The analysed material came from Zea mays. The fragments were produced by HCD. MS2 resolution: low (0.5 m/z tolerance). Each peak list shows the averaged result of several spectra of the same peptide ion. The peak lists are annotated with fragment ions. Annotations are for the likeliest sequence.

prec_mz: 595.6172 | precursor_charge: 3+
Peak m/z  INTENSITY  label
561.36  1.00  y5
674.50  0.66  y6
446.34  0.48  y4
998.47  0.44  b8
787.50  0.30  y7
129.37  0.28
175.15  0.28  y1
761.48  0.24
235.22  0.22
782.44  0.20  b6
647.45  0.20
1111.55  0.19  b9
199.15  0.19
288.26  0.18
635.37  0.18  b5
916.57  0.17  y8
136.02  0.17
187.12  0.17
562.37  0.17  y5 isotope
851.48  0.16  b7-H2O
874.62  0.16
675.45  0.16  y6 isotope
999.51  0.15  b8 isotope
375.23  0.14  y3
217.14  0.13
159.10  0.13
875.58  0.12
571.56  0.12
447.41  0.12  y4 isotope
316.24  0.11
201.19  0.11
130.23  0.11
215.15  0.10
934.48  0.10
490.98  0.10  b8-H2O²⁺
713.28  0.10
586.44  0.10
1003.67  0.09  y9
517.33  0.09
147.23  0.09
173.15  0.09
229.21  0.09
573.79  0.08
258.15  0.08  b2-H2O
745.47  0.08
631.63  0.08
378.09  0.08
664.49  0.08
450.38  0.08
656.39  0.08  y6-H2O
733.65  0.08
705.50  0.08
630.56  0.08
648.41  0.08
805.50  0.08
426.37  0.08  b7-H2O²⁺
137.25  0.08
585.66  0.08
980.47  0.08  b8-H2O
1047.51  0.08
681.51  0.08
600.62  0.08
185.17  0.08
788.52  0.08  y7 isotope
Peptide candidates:
- KM(ox)ETEFSELLDAAER, 99%
Modified residues: oxidation on M2; Formula: C75H121N19O29S; Monoisotopic mass: 1783.8298 Da; Matched intensity: 53%; Cleavages seen: 9 of 14